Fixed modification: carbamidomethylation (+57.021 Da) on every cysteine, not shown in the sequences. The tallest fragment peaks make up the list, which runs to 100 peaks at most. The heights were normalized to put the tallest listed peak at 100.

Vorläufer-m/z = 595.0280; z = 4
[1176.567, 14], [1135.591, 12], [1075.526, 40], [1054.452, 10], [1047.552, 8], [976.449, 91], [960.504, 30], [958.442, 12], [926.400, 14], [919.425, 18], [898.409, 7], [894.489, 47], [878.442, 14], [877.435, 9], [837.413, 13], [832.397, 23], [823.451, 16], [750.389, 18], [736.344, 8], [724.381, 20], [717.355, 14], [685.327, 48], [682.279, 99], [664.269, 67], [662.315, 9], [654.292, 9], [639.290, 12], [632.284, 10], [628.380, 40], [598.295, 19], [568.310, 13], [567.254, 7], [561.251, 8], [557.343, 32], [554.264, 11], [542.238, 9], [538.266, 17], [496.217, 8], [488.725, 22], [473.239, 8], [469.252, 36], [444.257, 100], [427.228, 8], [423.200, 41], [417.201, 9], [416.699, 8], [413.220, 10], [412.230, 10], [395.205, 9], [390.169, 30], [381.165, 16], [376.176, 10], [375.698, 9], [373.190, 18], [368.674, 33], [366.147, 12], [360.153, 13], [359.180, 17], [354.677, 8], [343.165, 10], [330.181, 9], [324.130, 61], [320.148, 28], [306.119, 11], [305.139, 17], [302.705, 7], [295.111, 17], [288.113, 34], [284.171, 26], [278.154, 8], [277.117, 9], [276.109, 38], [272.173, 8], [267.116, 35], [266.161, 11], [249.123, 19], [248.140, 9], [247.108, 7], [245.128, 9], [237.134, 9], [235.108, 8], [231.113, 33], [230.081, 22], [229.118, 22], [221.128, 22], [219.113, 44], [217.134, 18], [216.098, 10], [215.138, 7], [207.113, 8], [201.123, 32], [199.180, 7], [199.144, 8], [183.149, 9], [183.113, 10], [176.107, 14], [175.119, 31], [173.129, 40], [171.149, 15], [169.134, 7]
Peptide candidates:
- DAHVN[+0.9840]GSPFQFTVGSFSEGGAHK - very likely
Modified residues: deamidation on N5
Matched intensity: 39%
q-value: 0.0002
Source protein: Calponin-homology (CH) domain-containing protein (fln-1, U4PBJ9)
Protein's organism: Caenorhabditis elegans
Observed mass: 2376.083 Da
Order not fixed by the main ion series: D1-H3, N5-S7, G20-A21, H22-K23
Marked peaks: y2 at 284.17; y4 at 412.23; y5 at 469.25; y6 at 598.30; y7 at 685.33; y7^2+ at 343.17; y8 at 832.40; y8^2+ at 416.70; y9 at 919.43; y10 at 976.45; y10^2+ at 488.73; y11 at 1075.53; y11^2+ at 538.27; y11^3+ at 359.18; y12 at 1176.57; y13^2+ at 662.32; b3 at 324.13; b4 at 423.20; b7 at 682.28; b8^2+ at 390.17; b9 at 926.40; b10 at 1054.45; y2-H2O at 266.16; y4-NH3 at 395.21; y10-H2O at 958.44; b3-H2O at 306.12; b7-H2O at 664.27; b8-H2O^2+ at 381.17; a9 at 898.41

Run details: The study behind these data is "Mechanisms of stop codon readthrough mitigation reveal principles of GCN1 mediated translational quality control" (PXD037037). The study covers Caenorhabditis elegans and Homo sapiens. Protease: trypsin. Which instrument and fragmentation? Q Exactive HF and HCD.